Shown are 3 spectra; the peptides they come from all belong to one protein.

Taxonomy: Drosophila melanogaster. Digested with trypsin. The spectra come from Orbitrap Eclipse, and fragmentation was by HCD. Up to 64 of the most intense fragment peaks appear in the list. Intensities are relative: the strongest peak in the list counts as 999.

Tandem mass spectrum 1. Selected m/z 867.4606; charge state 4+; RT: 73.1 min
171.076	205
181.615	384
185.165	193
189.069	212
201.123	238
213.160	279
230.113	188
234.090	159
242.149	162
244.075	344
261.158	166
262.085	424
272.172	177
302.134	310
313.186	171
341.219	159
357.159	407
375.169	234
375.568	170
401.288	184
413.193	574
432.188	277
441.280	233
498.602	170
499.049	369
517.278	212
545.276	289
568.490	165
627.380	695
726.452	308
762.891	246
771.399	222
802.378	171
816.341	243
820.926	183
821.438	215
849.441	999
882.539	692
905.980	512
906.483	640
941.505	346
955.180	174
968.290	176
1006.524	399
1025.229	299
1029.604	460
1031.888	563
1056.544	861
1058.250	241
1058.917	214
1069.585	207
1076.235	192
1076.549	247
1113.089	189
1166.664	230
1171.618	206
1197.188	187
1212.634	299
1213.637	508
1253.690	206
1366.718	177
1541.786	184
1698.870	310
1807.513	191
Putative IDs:
#1 C(cam)TLGIADAKLGAAITEAIGVQC(cam)SHFGVVPEILR 99%
Fragment ions: 849.441 (y15 2+) | 1056.544 (y19 2+) | 627.380 (y5) | 882.539 (y8) | 906.483 (y16 2+ isotope) | 905.980 (y16 2+) | 1029.604 (y9) | 262.085 (b2) | 357.159 (b3-H2O) | 941.505 (y17 2+) | 244.075 (b2-H2O) | 302.134 (internal TEA) | 726.452 (y6) | 1212.634 (y23 2+) | 545.276 (b5) | 432.188 (b4) | 762.891 (y13-NH3 2+) | 375.169 (b3) | 1166.664 (y10) | 771.399 (y13 2+) | 517.278 (a5) | 1253.690 (y11) | 1171.618 (b12) | 1113.089 (y20 2+) | 401.288 (y3) | 1541.786 (y13) | 820.926 (y14 2+) | 313.186 (internal LGAA) | 802.378 (b8) | 242.149 (internal GIA) | 234.090 (a2) | 341.219 (internal AIGV)

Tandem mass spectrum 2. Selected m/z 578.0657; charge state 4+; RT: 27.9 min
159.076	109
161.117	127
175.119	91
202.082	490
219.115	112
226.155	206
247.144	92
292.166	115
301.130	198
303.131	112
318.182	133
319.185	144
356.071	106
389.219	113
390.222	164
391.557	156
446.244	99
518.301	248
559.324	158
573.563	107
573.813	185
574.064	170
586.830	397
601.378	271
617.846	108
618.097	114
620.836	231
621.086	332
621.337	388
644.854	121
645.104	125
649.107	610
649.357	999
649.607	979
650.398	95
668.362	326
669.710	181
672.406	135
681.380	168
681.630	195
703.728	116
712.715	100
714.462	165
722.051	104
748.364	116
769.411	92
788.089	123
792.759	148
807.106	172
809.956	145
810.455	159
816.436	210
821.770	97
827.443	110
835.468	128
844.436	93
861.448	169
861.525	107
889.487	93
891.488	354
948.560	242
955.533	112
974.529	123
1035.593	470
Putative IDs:
#1 SNTPKYGLIYHSSFIGRAGLK 99%
Fragment ions: 202.082 (b2) | 1035.593 (y10) | 586.830 (y11 2+) | 891.488 (y16 2+) | 668.362 (y12 2+) | 601.378 (y6) | 518.301 (y10 2+) | 948.560 (y9) | 573.813 (p-NH3 4+) | 669.710 (y18 3+) | 574.064 (p-NH3 4+ isotope) | 861.448 (b8) | 714.462 (y7) | 810.455 (y15 2+ isotope) | 559.324 (internal PKYGL) | 391.557 (y11 3+) | 809.956 (y15 2+) | 672.406 (internal PKYGLI) | 318.182 (internal FIG) | 974.529 (b9) | 748.364 (b7) | 389.219 (internal PKY) | 955.533 (y17 2+) | 303.131 (b3) | 861.525 (y8) | 573.563 (p-H2O 4+)

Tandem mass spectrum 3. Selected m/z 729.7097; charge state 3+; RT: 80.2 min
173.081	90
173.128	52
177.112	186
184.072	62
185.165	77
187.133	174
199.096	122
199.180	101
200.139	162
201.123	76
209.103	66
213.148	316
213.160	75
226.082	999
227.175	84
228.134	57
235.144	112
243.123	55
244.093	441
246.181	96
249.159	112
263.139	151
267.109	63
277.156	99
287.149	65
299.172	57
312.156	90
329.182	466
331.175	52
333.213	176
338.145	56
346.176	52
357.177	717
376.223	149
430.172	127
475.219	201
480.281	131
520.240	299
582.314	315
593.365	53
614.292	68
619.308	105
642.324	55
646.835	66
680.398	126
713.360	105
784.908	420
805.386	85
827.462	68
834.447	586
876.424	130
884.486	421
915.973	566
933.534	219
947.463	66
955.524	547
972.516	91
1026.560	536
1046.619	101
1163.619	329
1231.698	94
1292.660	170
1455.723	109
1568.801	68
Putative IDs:
#1 (ac)-SNLYVLYEHAAGFSLFSVK 99%
Fragment ions: 226.082 (b2-H2O) | 357.177 (b3) | 834.447 (y15 2+) | 915.973 (y16 2+) | 955.524 (y9) | 1026.560 (y10) | 329.182 (a3) | 244.093 (b2) | 884.486 (y8) | 784.908 (y14 2+) | 1163.619 (y11) | 582.314 (y11 2+) | 520.240 (b4) | 333.213 (y3) | 1292.660 (y12) | 200.139 (internal NL-CO) | 263.139 (internal YV) | 376.223 (internal LYV) | 480.281 (y4) | 430.172 (internal YEH) | 680.398 (y6) | 249.159 (internal LY-CO) | 235.144 (internal YV-CO) | 1455.723 (y13) | 619.308 (b5) | 277.156 (internal LY) | 246.181 (y2) | 972.516 (y17 2+) | 185.165 (internal VL-CO) | 201.123 (internal SL) | 213.160 (internal VL) | 827.462 (y7) | 1568.801 (y14) | 209.103 (internal HA) | 646.835 (y12 2+) | 267.109 (internal EH) | 228.134 (internal NL) | 338.145 (internal EHA) | 593.365 (y5) | 173.128 (internal SL-CO)

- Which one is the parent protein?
  Nucleolar protein 56 (Nop56, Q8IGT5).

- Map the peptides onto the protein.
  SNLYVLYEHAAGFSLFSVK (2-20), CTLGIADAKLGAAITEAIGVQCSHFGVVPEILR (92-124), SNTPKYGLIYHSSFIGRAGLK (344-364).

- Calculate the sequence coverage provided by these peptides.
  Coverage = 73/496 residues = 15%.